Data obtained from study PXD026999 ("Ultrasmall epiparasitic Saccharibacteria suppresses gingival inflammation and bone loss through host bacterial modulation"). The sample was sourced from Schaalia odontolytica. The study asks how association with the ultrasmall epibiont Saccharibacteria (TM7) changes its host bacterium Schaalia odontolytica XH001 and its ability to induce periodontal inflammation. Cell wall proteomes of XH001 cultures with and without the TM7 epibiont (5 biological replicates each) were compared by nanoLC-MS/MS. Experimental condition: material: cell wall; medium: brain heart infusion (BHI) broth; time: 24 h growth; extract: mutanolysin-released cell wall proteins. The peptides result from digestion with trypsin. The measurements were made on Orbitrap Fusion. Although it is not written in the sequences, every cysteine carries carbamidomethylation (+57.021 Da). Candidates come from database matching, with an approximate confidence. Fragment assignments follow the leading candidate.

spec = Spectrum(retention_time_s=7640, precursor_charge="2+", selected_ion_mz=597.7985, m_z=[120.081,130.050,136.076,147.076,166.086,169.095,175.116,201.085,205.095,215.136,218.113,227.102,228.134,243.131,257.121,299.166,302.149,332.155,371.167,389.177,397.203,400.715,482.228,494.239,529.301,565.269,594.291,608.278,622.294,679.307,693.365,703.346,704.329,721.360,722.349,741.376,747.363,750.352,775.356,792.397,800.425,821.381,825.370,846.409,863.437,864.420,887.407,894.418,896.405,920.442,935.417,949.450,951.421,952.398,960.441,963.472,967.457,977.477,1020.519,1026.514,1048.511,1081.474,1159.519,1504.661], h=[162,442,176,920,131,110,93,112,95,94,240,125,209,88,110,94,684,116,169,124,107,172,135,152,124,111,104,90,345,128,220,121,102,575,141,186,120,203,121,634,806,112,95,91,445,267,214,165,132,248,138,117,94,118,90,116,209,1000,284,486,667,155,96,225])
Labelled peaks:
y(1)-NH3: 130.050
y(1): 147.076
y(2)-NH3: 201.085
y(2): 218.113
b(2): 228.134
y(3)-H2O: 257.121
b(3): 299.166
y(4): 332.155
b(6): 622.294
a(7): 693.365
b(7)-H2O: 703.346
b(7)-NH3: 704.329
b(7): 721.360
b(8): 792.397
y(9): 825.370
b(9)-NH3: 846.409
b(9): 863.437
y(10): 896.405
b(10): 920.442
y(11)-H2O: 949.450
b(11)-NH3: 960.441
y(11): 967.457
b(11): 977.477
a(12): 1020.519
b(12): 1048.511
ID: LNAADHVAAGGAQ, probability 0.99
PTMs: none
Precursor error: +3.0 ppm
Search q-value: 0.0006
Protein: UDP-N-acetylglucosamine--N-acetylmuramyl-(pentapeptide) pyrophosphoryl-undecaprenol N-acetylglucosamine transferase (murG, A0A0V8RR59)
Location: 304-316
Protein's organism: Schaalia odontolytica
Neutral mass: 1193.582 Da
Specificity: one end was not made by the enzyme
Order taken from the database: L1-N2, D5-H6